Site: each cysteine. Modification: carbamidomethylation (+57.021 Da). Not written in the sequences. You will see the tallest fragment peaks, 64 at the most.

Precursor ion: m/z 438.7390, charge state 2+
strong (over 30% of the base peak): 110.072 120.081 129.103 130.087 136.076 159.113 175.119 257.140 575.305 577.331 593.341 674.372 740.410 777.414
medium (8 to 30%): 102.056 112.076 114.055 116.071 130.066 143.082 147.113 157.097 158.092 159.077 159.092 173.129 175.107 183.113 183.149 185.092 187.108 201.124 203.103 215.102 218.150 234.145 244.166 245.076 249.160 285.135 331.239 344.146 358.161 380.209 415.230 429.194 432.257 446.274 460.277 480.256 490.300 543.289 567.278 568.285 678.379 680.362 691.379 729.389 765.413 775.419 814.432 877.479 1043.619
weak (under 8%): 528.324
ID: TTVDELAK (confidence 0.99)
Modifications: none
Theoretical neutral mass: 875.4600 Da
Error: +3.9 ppm
Matched intensity: 29%
Bond coverage: 6 of 7
Marked peaks:
y6: 674.372
y1-NH3: 130.087
y1-H2O: 129.103
y5: 575.305
a2: 175.107
y1: 147.113
b2: 203.103
y2: 218.150
int VDE: 344.146
y7: 775.419
y2-NH3: 201.124
y4: 460.277
b2-H2O: 185.092
E immonium: 102.056
int DEL: 358.161

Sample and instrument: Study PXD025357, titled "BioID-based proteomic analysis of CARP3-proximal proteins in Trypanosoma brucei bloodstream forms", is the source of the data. Material from Trypanosoma brucei was analysed. Enzymatic digestion was performed using trypsin. The spectra were recorded on Q Exactive. Fragments with a clear isotope pattern were recalculated as singly charged ions.